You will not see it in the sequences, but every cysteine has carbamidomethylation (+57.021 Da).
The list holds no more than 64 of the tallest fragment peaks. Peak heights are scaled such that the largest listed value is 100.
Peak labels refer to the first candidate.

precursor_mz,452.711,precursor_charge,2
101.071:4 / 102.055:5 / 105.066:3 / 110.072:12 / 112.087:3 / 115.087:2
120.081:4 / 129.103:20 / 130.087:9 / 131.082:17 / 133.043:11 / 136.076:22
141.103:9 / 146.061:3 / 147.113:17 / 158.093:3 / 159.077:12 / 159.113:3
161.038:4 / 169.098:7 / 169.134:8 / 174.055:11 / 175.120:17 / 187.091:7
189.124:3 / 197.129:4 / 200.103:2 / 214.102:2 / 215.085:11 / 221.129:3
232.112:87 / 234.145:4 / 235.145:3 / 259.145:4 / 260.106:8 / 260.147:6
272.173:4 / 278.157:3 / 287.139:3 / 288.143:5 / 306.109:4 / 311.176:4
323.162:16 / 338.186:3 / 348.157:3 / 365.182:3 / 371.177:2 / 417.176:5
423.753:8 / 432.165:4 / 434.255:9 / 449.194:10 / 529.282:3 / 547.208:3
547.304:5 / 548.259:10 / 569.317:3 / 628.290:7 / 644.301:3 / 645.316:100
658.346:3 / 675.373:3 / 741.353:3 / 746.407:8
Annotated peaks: 175.12 y(1); 449.19 y(3); 548.26 y(4); 645.32 y(5); 323.16 y(5)²⁺; 260.11 b(2); 158.09 y(1)-NH3; 432.17 y(3)-NH3; 628.29 y(5)-NH3; 133.04 a(1); 232.11 a(2); 169.13 int(VP-CO); 197.13 int(VP); 112.09 imm R-NH3
Best match: CVPVNCR
Probability correct: 0.90
Modifications: only the fixed ones; Formula: C35H61N13O11S2; Monoisotopic mass: 903.4055 Da; Intensity explained: 49%; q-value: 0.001; From protein: Dumpy (692894, A0A8R2QU45); Taxon: Bombyx mori; Observed mass: 903.407 Da; Order not fixed by the main ion series: C1-V2, N5-C6

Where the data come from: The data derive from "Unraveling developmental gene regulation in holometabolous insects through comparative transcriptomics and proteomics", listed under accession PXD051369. The biological material was derived from Bombyx mori. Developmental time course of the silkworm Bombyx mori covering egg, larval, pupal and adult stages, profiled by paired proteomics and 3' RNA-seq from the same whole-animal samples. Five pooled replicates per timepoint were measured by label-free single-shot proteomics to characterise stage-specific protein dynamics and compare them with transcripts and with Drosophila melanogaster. Conditions of this sample: material: whole animal; time: pupa, day 3 post-pupation; stage: pupa. enzyme=trypsin. How were the spectra acquired? On Orbitrap Exploris 480, using HCD.